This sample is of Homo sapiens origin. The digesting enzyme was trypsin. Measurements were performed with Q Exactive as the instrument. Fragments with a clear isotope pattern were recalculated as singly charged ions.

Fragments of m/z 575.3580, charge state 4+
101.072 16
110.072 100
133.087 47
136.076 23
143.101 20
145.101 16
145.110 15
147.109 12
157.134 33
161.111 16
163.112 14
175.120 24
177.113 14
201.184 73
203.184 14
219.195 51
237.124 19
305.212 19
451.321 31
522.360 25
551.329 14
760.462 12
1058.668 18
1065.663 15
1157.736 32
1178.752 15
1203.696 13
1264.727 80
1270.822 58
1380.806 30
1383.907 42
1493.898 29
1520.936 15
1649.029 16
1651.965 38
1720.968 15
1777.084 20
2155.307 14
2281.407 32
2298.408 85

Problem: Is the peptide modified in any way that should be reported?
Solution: Yes. Modification list: an iTRAQ 8-plex tag on K5 and an iTRAQ 8-plex tag on K14.

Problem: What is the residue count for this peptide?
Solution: Residues: 14.

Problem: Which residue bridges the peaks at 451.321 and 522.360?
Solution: The gap is 71.039, which matches alanine (A), residue mass 71.037.

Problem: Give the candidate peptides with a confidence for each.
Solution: VERLK[+304.2054]QVLLHQQAK[+304.2054]
How sure: 0.99

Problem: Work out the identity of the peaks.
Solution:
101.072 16 imm(Q)
110.072 100 imm(H)
133.087 47 unassigned
136.076 23 unassigned
143.101 20 unassigned
145.101 16 unassigned
145.110 15 unassigned
147.109 12 unassigned
157.134 33 unassigned
161.111 16 unassigned
163.112 14 unassigned
175.120 24 unassigned
177.113 14 unassigned
201.184 73 unassigned
203.184 14 unassigned
219.195 51 unassigned
237.124 19 unassigned
305.212 19 cleaved tag
451.321 31 y1
522.360 25 y2
551.329 14 unassigned
760.462 12 y4-H2O
1058.668 18 b6
1065.663 15 unassigned
1157.736 32 b7
1178.752 15 unassigned
1203.696 13 unassigned
1264.727 80 unassigned
1270.822 58 b8
1380.806 30 unassigned
1383.907 42 b9
1493.898 29 unassigned
1520.936 15 unassigned
1649.029 16 b11
1651.965 38 unassigned
1720.968 15 unassigned
1777.084 20 b12
2155.307 14 unassigned
2281.407 32 unassigned
2298.408 85 unassigned

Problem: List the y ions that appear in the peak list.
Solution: y1 and y2.

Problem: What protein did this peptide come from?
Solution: Lactotransferrin (LTF, P02788), residues 625 to 638.

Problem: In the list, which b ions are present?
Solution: b6, b7, b8, b9, b11 and b12.

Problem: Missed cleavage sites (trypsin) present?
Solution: The peptide has 2, after R3 and K5.